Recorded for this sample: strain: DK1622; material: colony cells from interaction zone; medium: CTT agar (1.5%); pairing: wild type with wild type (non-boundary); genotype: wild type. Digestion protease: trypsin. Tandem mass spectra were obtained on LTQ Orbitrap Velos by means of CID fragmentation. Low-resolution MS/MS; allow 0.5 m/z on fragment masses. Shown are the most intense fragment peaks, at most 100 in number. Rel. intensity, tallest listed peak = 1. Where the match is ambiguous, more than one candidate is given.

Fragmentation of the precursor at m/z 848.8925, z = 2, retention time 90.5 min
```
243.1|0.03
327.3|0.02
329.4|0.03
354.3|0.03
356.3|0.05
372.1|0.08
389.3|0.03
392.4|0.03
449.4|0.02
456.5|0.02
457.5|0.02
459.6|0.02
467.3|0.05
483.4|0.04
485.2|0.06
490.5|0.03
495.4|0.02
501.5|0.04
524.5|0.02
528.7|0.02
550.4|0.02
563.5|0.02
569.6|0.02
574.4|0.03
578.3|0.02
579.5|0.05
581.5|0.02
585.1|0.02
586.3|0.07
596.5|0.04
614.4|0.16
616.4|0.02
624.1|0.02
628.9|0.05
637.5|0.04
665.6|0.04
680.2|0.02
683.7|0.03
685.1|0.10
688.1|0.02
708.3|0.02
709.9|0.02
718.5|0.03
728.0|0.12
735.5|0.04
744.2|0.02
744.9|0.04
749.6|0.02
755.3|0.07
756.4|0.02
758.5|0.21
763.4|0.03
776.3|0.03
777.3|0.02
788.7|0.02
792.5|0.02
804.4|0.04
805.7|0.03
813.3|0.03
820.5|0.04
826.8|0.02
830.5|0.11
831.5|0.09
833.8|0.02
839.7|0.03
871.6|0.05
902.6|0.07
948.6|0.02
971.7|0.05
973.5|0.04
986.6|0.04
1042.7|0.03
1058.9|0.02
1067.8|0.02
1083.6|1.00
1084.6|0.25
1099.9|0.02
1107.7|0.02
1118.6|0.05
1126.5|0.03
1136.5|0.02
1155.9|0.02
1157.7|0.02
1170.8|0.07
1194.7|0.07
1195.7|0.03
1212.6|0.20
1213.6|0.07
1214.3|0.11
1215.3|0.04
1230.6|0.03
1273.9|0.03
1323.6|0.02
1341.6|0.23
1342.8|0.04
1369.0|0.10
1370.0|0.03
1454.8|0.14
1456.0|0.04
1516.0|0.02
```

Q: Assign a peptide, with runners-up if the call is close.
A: LELEEPDYEHIFY [firm, 99%]

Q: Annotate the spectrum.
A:
b2	243.1
b3	356.3
b4-H2O	467.3
y4	579.5
a5	586.3
b5-H2O	596.5
b5	614.4
b11++	685.1
y11++	728.0
b12++	758.5
y7	986.6
y8	1083.6
y8 M+1	1084.6
b9	1118.6
y9	1212.6
y9 M+1	1213.6
y10-H2O	1323.6
y10	1341.6
y10 M+1	1342.8
y11	1454.8

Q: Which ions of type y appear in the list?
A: y4, y7, y8, y9, y10 and y11.

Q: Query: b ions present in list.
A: b2, b3, b5, b9, b11 and b12.